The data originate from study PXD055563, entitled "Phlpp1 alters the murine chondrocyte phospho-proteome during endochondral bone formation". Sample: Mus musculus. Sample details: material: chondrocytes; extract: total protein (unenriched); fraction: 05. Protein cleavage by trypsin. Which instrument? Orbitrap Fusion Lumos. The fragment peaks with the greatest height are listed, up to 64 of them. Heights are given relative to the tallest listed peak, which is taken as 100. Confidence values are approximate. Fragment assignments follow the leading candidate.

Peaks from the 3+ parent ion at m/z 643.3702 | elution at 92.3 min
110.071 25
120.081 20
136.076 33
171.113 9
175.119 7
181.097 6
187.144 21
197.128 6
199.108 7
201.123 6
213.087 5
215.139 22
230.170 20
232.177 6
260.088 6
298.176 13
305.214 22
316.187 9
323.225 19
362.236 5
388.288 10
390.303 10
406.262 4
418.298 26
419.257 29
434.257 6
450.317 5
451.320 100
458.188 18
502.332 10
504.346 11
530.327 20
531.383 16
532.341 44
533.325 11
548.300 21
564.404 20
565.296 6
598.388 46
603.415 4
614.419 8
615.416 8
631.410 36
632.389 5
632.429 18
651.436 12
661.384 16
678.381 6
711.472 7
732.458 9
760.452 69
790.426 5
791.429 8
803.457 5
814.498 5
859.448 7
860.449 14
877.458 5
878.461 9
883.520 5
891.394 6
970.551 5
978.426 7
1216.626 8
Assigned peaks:
| m/z | ion |
|---|---|
| 451.32 | y1 +K[+304.2071] |
| 598.39 | y2 +F |
| 711.47 | y3 +L |
| 883.52 | y5 +GD |
| 970.55 | y6 +S |
| 419.26 | b1 +[+304.2071]-N |
| 532.34 | b2 +I |
| 631.41 | b3 +V |
| 760.45 | b4 +E |
| 504.35 | a2 |
| 603.42 | a3 |
| 732.46 | a4 |
| 260.09 | int. SGD |
| 458.19 | int. PTSGD |
| 120.08 | immonium F |
| 305.21 | intact tag |
Best match: [+304.2071]-NIVEPTSGDLFK[+304.2071]
Confidence: high
Modified residues: a TMTpro tag on the N-terminus and a TMTpro tag on K12
Mass error: -1.2 ppm
Share of listed intensity explained: 45%
Bonds covered: 9 of 11
Protein: Proliferation marker protein Ki-67 (Mki67, E9PVX6)
Protein positions: 187-198
Organism: Mus musculus
Neutral mass: 1927.089 Da